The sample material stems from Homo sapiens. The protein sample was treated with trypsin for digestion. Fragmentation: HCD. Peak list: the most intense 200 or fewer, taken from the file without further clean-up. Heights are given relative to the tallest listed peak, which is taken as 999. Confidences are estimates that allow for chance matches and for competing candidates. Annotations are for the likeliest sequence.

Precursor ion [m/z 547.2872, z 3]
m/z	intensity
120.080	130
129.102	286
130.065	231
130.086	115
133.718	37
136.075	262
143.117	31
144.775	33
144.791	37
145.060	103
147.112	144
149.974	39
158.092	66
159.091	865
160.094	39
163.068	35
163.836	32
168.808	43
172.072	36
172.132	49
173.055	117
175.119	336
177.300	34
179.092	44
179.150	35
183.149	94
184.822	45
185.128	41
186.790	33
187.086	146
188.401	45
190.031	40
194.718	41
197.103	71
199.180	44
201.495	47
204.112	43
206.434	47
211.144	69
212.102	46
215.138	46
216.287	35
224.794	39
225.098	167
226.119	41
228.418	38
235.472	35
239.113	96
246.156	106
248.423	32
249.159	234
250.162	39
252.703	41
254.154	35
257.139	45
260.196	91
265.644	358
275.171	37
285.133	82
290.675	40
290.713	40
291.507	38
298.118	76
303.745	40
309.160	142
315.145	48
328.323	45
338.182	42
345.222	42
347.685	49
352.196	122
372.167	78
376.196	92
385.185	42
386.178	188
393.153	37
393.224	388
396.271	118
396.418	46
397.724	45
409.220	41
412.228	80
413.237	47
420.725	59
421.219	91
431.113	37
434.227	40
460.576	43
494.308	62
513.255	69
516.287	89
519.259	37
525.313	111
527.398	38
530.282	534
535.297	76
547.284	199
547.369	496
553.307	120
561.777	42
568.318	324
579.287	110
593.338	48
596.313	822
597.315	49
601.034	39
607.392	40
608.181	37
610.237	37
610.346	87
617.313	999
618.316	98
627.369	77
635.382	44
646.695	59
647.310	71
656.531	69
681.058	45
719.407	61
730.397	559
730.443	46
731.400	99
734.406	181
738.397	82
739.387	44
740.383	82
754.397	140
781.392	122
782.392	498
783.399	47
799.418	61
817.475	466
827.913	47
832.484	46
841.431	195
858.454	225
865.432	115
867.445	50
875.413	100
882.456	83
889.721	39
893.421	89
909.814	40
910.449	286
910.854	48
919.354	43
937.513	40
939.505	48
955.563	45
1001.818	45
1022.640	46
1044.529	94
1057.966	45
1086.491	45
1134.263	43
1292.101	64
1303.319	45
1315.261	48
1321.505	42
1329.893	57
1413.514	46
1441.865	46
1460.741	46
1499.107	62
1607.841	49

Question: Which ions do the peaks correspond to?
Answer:
  175.119 y1
  246.156 y2
  393.224 y3
  530.282 y4
  265.644 y4^2
  617.313 y5
  309.160 y5^2
  730.397 y6
  858.454 y7
  1044.529 y8
  734.406 y12^2
  173.055 b1
  386.178 b3
  596.313 b5
  782.392 b6
  910.449 b7
  158.092 y1-NH3
  376.196 y3-NH3
  513.255 y4-NH3
  841.431 y7-NH3
  420.725 y7-H2O^2
  421.219 y7-NH3^2
  579.287 b5-NH3
  893.421 b7-NH3
  145.060 a1
  568.318 a5
  754.397 a6
  882.456 a7
  547.284 prec^3
  183.149 internal PI-CO
  197.103 internal SH-CO
  211.144 internal PI
  225.098 internal SH
  257.139 internal HF-CO
  285.133 internal HF
  315.145 internal WQ
  338.182 internal LSH
  372.167 internal SHF
  120.080 immonium F
  159.091 immonium W
  160.094 immonium W iso1
  597.315 b5 iso1
  618.316 y5 iso1
  731.400 y6 iso1
  783.399 b6 iso1

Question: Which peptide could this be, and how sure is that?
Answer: [+43.0058]-EGRPIWQLSHFAR (confident)

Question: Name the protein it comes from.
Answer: 3-hydroxy-3-methylglutaryl-coenzyme A reductase (HMGCR, P04035), residues 228 to 240.

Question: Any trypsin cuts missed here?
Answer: Zero.